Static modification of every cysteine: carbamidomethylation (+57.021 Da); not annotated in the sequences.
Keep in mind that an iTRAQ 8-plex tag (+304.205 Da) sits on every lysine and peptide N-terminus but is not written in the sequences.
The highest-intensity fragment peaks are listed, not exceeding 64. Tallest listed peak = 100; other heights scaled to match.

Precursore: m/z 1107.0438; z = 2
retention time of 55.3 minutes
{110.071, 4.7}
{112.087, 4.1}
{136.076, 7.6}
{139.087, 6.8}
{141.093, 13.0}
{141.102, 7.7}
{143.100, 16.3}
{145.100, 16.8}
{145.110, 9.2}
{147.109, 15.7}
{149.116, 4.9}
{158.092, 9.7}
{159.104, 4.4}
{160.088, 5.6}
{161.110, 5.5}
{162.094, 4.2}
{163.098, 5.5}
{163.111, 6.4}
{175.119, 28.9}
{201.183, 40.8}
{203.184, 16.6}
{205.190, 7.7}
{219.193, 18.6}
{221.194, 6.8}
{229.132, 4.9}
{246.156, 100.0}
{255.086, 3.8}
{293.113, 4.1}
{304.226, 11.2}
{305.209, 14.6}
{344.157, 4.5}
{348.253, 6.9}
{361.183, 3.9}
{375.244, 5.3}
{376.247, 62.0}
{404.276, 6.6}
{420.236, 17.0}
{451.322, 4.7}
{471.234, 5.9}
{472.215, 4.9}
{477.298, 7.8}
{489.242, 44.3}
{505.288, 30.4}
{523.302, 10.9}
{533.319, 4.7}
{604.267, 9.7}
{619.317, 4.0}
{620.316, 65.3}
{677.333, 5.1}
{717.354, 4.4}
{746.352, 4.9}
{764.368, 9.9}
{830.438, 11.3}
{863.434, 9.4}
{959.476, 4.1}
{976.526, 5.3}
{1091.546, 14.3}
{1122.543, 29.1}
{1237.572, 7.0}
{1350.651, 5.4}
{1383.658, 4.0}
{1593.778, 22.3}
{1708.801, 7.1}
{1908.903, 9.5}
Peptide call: AEDGSVIDYELIDQDAR (confidence 99%)
PTMs: only the fixed ones; Elemental formula: C87[13C]7H149N24[15N]O36; Backbone bonds with an ion: 16 of 16; Protein: Annexin A2 (ANXA2, P07355); Residues: 180-196; Precursor neutral mass: 2212.073 Da; Residues the ladder does not order: none
Marked peaks:
m/z 112.087: imm(R-NH3)
m/z 136.076: imm(Y)
m/z 158.092: y1-NH3
m/z 175.119: y1
m/z 229.132: y2-NH3
m/z 246.156: y2
m/z 293.113: int. YE
m/z 344.157: y3-NH3
m/z 348.253: a1
m/z 361.183: y3
m/z 376.247: b1
m/z 471.234: y4-H2O
m/z 472.215: y4-NH3
m/z 477.298: a2
m/z 489.242: y4
m/z 505.288: b2
m/z 604.267: y5
m/z 620.316: b3
m/z 677.333: b4
m/z 717.354: y6
m/z 746.352: b5-H2O
m/z 764.368: b5
m/z 830.438: y7
m/z 863.434: b6
m/z 959.476: y8
m/z 976.526: b7
m/z 1091.546: b8
m/z 1122.543: y9
m/z 1237.572: y10
m/z 1350.651: y11
m/z 1383.658: b10
m/z 1593.778: y14
m/z 1708.801: y15

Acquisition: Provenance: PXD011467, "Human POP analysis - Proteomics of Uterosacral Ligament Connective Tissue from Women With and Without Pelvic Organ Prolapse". The sample was obtained from Homo sapiens. The sample: material: uterosacral ligament connective tissue. Digestion: trypsin. The instrument used was Q Exactive.